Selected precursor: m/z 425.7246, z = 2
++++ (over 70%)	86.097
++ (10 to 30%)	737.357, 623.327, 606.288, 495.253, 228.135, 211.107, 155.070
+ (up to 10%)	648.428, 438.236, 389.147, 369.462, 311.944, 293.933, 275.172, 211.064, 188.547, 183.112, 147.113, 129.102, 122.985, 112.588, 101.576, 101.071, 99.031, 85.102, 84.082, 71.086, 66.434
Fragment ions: 84.082 (Imm-K-NH3) | 86.097 (Imm-L/I) | 101.071 (Imm-Q) | 129.102 (y1-H2O) | 147.113 (y1) | 211.107 (b2-NH3) | 228.135 (b2) | 275.172 (y3) | 438.236 (y4) | 495.253 (y5) | 606.288 (y6-NH3) | 737.357 (y7)
Assignment: LNQGYGAK
Match probability: 99%
Mods: none
Formula: C37H59N11O12
Calculated monoisotopic mass: 849.4345 Da
Precursor mass error: +0.2 ppm
Observed mass: 849.435 Da

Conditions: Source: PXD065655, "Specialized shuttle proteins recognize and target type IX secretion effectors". The biological material was derived from Flavobacterium johnsoniae. Experimental condition: strain: CJ1827 (streptomycin-resistant derivative of ATCC 17061); material: cell lysate; medium: Casitone Yeast Extract (CYE); extract: anti-GFP co-immunoprecipitation after DSSO cross-linking. Digestion: trypsin. Instrument: Q Exactive Plus. Multiply charged fragments may be listed at their singly charged m/z, since the data were charge-deconvoluted.